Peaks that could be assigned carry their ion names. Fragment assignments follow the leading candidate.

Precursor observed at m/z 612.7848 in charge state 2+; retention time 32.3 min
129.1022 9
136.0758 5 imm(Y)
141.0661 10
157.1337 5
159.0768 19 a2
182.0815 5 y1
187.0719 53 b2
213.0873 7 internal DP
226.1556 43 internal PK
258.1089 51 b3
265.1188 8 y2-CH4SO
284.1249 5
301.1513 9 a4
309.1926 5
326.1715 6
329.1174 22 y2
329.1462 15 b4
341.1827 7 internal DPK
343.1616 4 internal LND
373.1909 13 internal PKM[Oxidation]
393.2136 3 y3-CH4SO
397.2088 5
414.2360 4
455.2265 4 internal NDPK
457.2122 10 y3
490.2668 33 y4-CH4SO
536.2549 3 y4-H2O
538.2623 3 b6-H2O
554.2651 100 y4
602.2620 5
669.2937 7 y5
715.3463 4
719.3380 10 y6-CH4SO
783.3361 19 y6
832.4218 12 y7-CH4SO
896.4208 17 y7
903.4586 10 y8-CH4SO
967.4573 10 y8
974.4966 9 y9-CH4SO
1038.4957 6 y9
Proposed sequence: GEAALNDPKM[Oxidation]Y
Est. probability: 99%
Theoretical neutral mass: 1223.5492 Da
Mass error: +4.7 ppm
Share of listed intensity explained: 90%
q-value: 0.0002
Precursor neutral mass: 1223.555 Da

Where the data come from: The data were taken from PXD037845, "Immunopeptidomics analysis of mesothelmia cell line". Derived from Homo sapiens. Proteolytic digestion was not part of the sample preparation. Instrument: Orbitrap Fusion.